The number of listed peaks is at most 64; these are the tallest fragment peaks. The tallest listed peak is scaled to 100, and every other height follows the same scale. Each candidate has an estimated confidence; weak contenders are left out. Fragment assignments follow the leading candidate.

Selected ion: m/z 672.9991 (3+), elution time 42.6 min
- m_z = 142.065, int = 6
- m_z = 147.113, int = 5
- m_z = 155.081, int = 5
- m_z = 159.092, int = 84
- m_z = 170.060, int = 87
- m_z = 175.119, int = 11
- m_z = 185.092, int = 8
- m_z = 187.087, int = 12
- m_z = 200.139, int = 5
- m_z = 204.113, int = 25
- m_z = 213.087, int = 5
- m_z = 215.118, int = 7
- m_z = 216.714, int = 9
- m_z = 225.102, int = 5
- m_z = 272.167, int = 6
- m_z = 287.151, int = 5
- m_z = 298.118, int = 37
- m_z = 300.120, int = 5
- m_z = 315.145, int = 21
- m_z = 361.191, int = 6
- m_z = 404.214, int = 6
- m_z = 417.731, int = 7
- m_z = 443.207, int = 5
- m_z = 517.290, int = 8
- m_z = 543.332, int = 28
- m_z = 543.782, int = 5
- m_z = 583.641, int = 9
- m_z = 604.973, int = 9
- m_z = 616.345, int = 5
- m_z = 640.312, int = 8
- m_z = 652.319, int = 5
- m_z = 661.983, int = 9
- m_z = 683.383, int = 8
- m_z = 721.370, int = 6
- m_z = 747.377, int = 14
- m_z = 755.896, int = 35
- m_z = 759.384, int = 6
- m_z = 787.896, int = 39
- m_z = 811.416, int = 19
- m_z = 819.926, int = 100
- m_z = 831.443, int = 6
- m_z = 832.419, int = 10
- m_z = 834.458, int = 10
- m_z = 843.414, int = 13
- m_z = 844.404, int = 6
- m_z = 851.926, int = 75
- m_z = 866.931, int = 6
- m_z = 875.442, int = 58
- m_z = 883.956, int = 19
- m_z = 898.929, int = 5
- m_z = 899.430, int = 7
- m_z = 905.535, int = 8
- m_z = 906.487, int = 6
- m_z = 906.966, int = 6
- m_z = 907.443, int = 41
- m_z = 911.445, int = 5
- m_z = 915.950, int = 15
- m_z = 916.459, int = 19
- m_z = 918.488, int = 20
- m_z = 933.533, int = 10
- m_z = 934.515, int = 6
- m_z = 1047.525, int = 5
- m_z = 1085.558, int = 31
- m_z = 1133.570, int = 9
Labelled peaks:
y1	175.119
y5	543.332
y5^2	272.167
y7	747.377
y8	875.442
y14^2	759.384
y15^2	787.896
y16^2	851.926
y17^2	915.950
b2	315.145
b3	443.207
y7-CH4SO	683.383
y15-CH4SO^2	755.896
y16-CH4SO^2	819.926
y16-NH3^2	843.414
y17-CH4SO^2	883.956
y17-H2O^2	906.966
y17-NH3^2	907.443
b2-NH3	298.118
a2	287.151
internal PS	185.092
imm(W)	159.092
y17^2 iso1	916.459
Putative IDs:
1. WQQGGRPQGFQGM[Oxidation]PSALR: good, 90%
PTMs: oxidation on M13 | Chemical formula: C87H133N29O25S | Theoretical neutral mass: 2015.9748 Da | Precursor error: +0.3 ppm | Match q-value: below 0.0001 | Protein: Polyadenylate-binding protein (Pabpc4, Q6PHQ9) | Precursor neutral mass: 2015.975 Da | Order not fixed by the main ion series: G5-F10, G12-M13, P14-L17

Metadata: This sample is of Mus musculus origin. Sample conditions: strain: NRAS-mutated mouse melanoma cells; material: cultured melanoma cells; medium: HAM F-12 with 10% fetal bovine serum; extract: anti-ARAF immunoprecipitation, on-bead tryptic digest. The peptides come from proteins digested with trypsin. Peptides were fragmented with HCD and the spectra were recorded on Q Exactive HF-X.